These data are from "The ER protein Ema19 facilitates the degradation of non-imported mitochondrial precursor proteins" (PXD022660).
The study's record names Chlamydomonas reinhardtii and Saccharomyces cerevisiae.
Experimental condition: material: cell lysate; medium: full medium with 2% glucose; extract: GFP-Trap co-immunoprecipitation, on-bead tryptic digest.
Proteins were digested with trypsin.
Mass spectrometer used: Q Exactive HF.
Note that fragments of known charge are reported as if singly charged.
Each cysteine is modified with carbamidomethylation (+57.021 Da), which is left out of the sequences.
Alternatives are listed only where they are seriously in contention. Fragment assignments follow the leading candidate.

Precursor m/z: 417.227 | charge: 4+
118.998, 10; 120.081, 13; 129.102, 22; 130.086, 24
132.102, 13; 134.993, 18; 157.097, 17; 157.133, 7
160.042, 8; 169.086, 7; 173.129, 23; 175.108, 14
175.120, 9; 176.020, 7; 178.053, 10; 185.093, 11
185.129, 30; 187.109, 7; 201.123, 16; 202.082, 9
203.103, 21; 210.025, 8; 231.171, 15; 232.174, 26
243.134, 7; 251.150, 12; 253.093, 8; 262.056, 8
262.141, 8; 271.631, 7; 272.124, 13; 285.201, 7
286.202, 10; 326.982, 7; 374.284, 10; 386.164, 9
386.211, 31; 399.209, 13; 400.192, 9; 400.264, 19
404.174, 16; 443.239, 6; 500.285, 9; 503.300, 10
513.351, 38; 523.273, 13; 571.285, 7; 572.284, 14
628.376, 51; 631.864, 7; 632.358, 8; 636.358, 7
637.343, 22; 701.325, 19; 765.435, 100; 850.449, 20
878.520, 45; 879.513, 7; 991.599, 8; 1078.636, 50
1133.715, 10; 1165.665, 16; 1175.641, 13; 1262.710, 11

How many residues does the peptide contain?
Number of residues: 15.

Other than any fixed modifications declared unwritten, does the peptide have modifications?
No, there is none to report.

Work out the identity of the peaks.
y3 +PRK	400.264
y4 +L	513.351
y5 +D	628.376
y6 +H	765.435
y7 +L	878.520
y8 +I	991.599
y9 +S	1078.636
y10 +S	1165.665
y11 +P	1262.710
y11++	631.864
b2 +TT	203.103
b4 +SN	404.174
y1-H2O	129.102
y1-NH3	130.086
y2-H2O	285.201
b2-H2O	185.093
b3-H2O	272.124
b4-H2O	386.164
a2	175.108
a3	262.141
internal SI-CO	173.129
internal SI	201.123
internal SN	202.082
internal LH	251.150
internal HD	253.093

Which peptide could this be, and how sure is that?
TTSNPSSILHDLPRK
Probability: 0.99